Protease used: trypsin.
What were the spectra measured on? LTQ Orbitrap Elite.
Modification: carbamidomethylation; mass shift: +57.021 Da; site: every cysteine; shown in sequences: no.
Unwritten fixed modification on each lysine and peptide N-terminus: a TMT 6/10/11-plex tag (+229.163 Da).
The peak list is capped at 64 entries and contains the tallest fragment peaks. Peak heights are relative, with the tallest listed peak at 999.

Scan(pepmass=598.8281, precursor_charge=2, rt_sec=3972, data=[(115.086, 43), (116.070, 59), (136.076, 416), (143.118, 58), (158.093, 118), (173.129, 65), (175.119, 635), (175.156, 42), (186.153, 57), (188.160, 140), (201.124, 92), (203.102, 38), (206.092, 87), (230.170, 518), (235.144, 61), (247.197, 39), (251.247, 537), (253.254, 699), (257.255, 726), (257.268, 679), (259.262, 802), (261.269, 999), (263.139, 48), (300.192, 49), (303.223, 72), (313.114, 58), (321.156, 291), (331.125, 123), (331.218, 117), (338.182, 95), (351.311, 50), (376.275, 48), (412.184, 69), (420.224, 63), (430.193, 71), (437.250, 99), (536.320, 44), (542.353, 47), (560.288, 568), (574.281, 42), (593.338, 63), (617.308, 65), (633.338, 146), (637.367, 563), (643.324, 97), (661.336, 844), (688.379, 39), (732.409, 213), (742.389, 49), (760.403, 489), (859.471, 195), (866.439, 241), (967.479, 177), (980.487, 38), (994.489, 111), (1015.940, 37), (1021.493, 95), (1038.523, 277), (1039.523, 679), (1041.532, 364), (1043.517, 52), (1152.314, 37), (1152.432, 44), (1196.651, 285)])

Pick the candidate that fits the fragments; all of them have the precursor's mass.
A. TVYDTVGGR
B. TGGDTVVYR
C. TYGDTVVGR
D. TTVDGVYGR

The answer is B.

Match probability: 99%
What each peak is:
661.336,b5
175.119,y1
560.288,b4
637.367,y5
230.170,intact tag
760.403,b6
136.076,Imm-Y
321.156,y2-NH3
1196.651,p
866.439,y8
732.409,a6
859.471,b7
633.338,a5
331.125,int(GGDT)
158.093,y1-NH3
331.218,b1
437.250,y3
643.324,b5-H2O
338.182,y2
303.223,a1
420.224,y3-NH3
300.192,int(TVV)
742.389,b6-H2O
536.320,y4